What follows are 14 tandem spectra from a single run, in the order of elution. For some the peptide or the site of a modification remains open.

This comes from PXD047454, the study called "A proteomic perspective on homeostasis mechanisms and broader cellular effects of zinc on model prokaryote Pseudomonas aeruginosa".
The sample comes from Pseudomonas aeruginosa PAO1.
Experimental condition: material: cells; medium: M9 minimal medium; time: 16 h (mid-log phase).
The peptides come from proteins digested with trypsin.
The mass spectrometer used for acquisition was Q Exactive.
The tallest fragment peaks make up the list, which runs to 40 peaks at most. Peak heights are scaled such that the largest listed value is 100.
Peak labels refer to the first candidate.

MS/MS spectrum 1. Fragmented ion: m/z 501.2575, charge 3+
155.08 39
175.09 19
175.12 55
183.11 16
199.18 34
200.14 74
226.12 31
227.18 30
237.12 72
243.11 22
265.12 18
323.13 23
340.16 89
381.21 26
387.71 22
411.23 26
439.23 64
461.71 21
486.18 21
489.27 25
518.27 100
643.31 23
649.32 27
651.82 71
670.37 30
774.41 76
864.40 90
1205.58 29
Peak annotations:
518.27,y4
864.40,y7
340.16,internal PGAN
200.14,b2
651.82,y12^2
439.23,internal PGANV
226.12,internal PGA
1205.58,y11
649.32,y5
381.21,y3
643.31,y12-NH3^2
243.11,internal GAN
183.11,b2-NH3
Rank 1: AKPGANVSQMHYAK (0.90)
Chemical formula: C65H104N20O19S
Calculated monoisotopic mass: 1500.7507 Da
Mass error: -0.0 ppm
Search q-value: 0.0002

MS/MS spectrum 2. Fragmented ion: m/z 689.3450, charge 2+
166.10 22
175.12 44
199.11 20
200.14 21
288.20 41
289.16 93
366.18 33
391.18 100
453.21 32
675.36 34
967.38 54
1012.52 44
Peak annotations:
289.16,y2
1012.52,y9
175.12,y1
366.18,b3
453.21,b4
Rank 1: DIHSHLITGDNR (0.90)
Chemical formula: C57H92N20O20
Calculated monoisotopic mass: 1376.6797 Da
Mass error: -3.1 ppm
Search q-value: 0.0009

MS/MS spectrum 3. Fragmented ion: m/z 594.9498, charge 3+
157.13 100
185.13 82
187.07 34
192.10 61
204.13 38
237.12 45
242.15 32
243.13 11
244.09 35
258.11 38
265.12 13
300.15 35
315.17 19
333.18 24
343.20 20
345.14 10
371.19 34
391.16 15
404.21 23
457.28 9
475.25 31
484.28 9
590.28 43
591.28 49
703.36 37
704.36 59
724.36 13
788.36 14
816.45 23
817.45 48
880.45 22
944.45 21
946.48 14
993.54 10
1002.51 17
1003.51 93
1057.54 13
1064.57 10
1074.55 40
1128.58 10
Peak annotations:
237.12,a2
880.45,y8-CH4SO
944.45,y8
788.36,y6
724.36,y6-CH4SO
265.12,b2
1057.54,y9
993.54,y9-CH4SO
1128.58,y10
1064.57,y10-CH4SO
Rank 1: YTDQFALGVHM[Oxidation]DLEK (0.90)
Chemical formula: C79H119N19O26S
Calculated monoisotopic mass: 1781.8294 Da
Mass error: -1.0 ppm
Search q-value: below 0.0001
Probably co-isolated: LAGELLDAAEGK, charge 2, m/z 593.82; its peaks: b2 185.13, y2 204.13, b3 242.15, y3 333.18, b4 371.19, y4 404.21, y5 475.25, b5 484.28, y6 590.28, y7 703.36, y8 816.45, y10 1002.51

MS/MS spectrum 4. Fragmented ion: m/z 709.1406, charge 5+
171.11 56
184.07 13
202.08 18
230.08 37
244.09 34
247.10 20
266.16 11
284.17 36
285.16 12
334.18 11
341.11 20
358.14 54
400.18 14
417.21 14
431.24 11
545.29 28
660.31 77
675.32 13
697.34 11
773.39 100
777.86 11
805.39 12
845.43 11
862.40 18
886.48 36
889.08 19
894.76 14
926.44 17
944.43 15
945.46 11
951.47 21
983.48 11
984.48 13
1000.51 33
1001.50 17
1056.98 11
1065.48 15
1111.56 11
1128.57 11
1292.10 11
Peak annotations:
773.39,y6
660.31,y5
171.11,b2
358.14,internal NDQ
230.08,internal ND
284.17,y2
886.48,y7
244.09,internal DQ
1000.51,y8
545.29,y4
202.08,internal ND-CO
400.18,b4
675.32,b13-H2O^2
984.48,y8-NH3 13C
285.16,b3
1111.56,y9-NH3
431.24,y3
334.18,y8^3
983.48,y8-NH3
266.16,y2-H2O
1128.57,y9
Rank 1: AVNDQYGIVNGHVETVHSYTNDQNLIDNFHK (0.90)
Chemical formula: C154H229N45O52
Calculated monoisotopic mass: 3540.6658 Da
Mass error: +0.2 ppm
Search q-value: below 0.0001

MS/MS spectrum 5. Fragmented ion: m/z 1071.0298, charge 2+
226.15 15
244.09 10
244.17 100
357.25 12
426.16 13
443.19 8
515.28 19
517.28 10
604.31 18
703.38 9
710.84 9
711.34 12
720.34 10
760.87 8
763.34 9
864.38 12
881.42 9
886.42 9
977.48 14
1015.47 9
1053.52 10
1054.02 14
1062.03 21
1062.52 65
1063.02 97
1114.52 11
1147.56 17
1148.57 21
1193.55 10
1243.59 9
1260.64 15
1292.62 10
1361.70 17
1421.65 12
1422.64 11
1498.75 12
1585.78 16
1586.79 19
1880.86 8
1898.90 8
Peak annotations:
244.17,y2
1063.02,p-NH3^2 13C
1062.52,p-NH3^2
1148.57,y10 13C
1062.03,p-H2O^2
1586.79,y14 13C
604.31,y5
1147.56,y10
1361.70,y12
1585.78,y14
226.15,y2-H2O
1260.64,y11
977.48,b10-NH3
426.16,b5-NH3
864.38,b9-NH3
357.25,y3
1498.75,y13
1421.65,b14-NH3
711.34,b14-NH3^2
244.09,internal GGE
1193.55,b12-NH3
1292.62,b13-NH3
517.28,y4
763.34,b8-NH3
710.84,b14-H2O^2
881.42,b9
703.38,y6
760.87,b15-NH3^2
443.19,b5
1880.86,b18-NH3
Rank 1: QAGGEISHTISEVEVSC[Carbamidomethyl]LPK (0.99)
Chemical formula: C90H149N25O33S
Calculated monoisotopic mass: 2140.0470 Da
Mass error: -0.9 ppm
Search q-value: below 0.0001
Probably co-isolated: EGDEILELEVEGGEQPAEAK, charge 2, m/z 1071.51; its peaks: y5 515.28, y9 886.42, y10 1015.47, y12 1243.59

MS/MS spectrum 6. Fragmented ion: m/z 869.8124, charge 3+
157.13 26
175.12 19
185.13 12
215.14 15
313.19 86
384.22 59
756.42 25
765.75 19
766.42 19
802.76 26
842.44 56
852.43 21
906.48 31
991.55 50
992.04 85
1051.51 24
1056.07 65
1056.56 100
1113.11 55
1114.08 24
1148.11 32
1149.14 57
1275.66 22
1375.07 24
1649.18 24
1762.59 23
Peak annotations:
1056.56,y19^2 13C
313.19,b3
992.04,y18^2 13C
1056.07,y19^2
384.22,b4
842.44,y15^2
991.55,y18^2
1148.11,y21^2
906.48,y16^2
157.13,a2
756.42,y13^2
765.75,y21^3
175.12,y1
185.13,b2
Rank 1: ALQAIEGLKGDNEEQNVGIALLRR (0.90)
Chemical formula: C111H191N35O37
Calculated monoisotopic mass: 2606.4140 Da
Mass error: +0.5 ppm
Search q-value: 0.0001

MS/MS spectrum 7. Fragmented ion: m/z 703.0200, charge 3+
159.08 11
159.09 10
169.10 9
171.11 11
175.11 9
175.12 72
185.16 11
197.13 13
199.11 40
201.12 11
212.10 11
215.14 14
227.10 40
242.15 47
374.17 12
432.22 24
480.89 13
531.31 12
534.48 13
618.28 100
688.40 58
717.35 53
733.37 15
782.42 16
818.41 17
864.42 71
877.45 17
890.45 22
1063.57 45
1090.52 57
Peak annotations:
618.28,y6
175.12,y1
864.42,y8
1090.52,y10
717.35,y7
242.15,internal AAV
199.11,internal PE-CO
227.10,internal PE
432.22,y4
171.11,internal AV
212.10,internal NP
201.12,internal SI
169.10,b2-H2O
Rank 1: VSINTAAVFNPEFVGEAADR (0.90)
Chemical formula: C93H143N25O31
Calculated monoisotopic mass: 2106.0382 Da
Mass error: -0.0 ppm
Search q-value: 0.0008

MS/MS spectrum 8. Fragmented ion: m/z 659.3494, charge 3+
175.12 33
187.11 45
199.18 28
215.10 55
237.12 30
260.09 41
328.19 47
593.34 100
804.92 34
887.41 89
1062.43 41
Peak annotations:
593.34,y5
215.10,b2
328.19,b3
187.11,a2
175.12,y1
Rank 1: DVLIVTDGVDENLYLAAR (0.60)

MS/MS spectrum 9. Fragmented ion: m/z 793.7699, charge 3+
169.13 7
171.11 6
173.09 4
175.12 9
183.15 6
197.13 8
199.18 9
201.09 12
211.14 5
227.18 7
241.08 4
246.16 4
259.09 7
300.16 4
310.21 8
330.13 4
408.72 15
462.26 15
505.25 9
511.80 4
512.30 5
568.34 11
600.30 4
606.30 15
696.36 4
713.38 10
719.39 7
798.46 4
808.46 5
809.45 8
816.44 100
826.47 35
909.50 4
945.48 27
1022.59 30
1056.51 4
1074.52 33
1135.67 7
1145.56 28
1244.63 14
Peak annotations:
816.44,y7
826.47,b8
1074.52,y9
1022.59,b10
1145.56,y10
945.48,y8
606.30,y5
408.72,y7^2
1244.63,y11
201.09,internal AE
713.38,b7
505.25,y4
199.18,a2
175.12,y1
197.13,internal PV
310.21,internal LPV
1135.67,b11
169.13,internal PV-CO
719.39,y6
227.18,b2
259.09,internal EE
171.11,internal GL
183.15,internal LP-CO
808.46,b8-H2O
211.14,internal LP
173.09,internal AE-CO
330.13,internal AEE
300.16,internal VAE
246.16,y2
241.08,internal EE-H2O
1056.51,y9-H2O
Rank 1: LLAQETGLPVIVAEEPLTC[Carbamidomethyl]VAR (0.99)
Chemical formula: C105H179N27O33S
Calculated monoisotopic mass: 2378.2879 Da
Mass error: -0.0 ppm
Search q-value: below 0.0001

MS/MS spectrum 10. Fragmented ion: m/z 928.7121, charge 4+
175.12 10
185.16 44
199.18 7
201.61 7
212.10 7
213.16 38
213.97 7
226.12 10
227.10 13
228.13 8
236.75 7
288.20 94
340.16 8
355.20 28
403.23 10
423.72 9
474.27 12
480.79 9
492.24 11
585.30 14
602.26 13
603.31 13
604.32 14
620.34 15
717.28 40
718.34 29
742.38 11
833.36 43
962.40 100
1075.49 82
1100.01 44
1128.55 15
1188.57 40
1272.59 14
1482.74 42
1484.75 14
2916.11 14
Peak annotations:
962.40,y8
288.20,y2
1075.49,y9
185.16,a2
833.36,y7
1188.57,y10
717.28,internal PQNFDD
213.16,b2
718.34,y6
355.20,internal PEK
620.34,internal PEKPPA
1484.75,b14
585.30,y5-H2O
603.31,y5
227.10,internal PE
474.27,y4
492.24,internal PPAPE
403.23,y3
226.12,internal PQ
175.12,y1
Rank 1: LVPEKPPAPEPEEAPLPQNFDDILLEDDEADLR (0.90)
Chemical formula: C165H255N39O58
Calculated monoisotopic mass: 3710.8203 Da
Mass error: -0.3 ppm
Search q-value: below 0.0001

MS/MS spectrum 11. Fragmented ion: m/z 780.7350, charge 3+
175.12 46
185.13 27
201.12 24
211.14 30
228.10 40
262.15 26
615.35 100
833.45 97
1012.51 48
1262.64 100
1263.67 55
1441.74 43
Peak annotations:
615.35,y5
1263.67,y11-CH4SO
1012.51,y8
175.12,y1
1441.74,b15
228.10,b3-H2O
185.13,internal LA
201.12,internal LS
Rank 1: STGAAELAAQLSEVLM[Oxidation]HPETLR (0.60)

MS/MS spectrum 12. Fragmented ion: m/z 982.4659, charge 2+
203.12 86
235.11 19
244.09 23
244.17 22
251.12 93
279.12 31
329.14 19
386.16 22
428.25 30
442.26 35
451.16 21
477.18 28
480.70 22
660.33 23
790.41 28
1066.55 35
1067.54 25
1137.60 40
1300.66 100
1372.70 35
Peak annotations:
1300.66,y11
251.12,a2
1137.60,y10
442.26,y4-NH3
1066.55,y9
279.12,b2
790.41,y7
244.09,internal GDA
451.16,b4
235.11,internal AY
329.14,internal EQA
Rank 1: FMGDAAAYAYLAMEQAIK (0.90)
Chemical formula: C89H134N20O26S2
Calculated monoisotopic mass: 1962.9220 Da
Mass error: -2.4 ppm
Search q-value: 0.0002

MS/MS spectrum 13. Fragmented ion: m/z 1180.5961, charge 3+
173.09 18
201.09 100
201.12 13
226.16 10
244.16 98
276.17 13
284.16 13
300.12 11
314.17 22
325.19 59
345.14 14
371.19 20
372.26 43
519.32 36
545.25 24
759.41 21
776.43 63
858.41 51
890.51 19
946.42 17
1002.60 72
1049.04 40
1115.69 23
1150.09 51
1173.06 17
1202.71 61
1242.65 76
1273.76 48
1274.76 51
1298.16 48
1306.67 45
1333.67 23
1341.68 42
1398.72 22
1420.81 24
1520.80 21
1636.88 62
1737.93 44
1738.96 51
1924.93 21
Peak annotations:
201.09,b2
244.16,y2
1002.60,y8
776.43,y6
1636.88,y14
1202.71,y10
858.41,b8
1274.76,y11 13C
1273.76,y11
1737.93,y15
372.26,y3
1341.68,y24^2
519.32,y4
1420.81,y12
1115.69,y9
314.17,b3
759.41,y6-NH3
371.19,internal LQE
173.09,a2
345.14,internal TEN
201.12,internal LS
276.17,internal FK
226.16,y2-H2O
Rank 1: AELSTENLAQGQTTTEQTSEFASLLLQEFKPK (0.90)
Chemical formula: C154H247N39O56
Calculated monoisotopic mass: 3538.7679 Da
Mass error: -0.4 ppm
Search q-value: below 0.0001

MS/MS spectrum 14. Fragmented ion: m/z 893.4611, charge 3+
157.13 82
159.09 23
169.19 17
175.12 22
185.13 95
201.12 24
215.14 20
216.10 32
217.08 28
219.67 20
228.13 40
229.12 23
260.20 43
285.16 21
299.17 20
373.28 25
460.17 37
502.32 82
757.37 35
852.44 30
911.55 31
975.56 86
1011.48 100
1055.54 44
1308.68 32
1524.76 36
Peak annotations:
185.13,b2
975.56,y8
157.13,a2
502.32,y4
1055.54,b10
260.20,y2
228.13,internal IN
460.17,internal TNED
1524.76,y13
757.37,b7
1308.68,y11
216.10,internal TN
911.55,y8-CH4SO
852.44,b8-H2O
217.08,internal SE
373.28,y3
201.12,internal DI-CO
229.12,internal DI
285.16,internal NAV
299.17,internal INA
215.14,internal LT
Rank 1: ALTNEDIINAVSEM[Oxidation]SVM[Oxidation]QVVELIK (0.90)
Chemical formula: C114H196N28O41S2
Calculated monoisotopic mass: 2677.3554 Da
Mass error: +2.3 ppm
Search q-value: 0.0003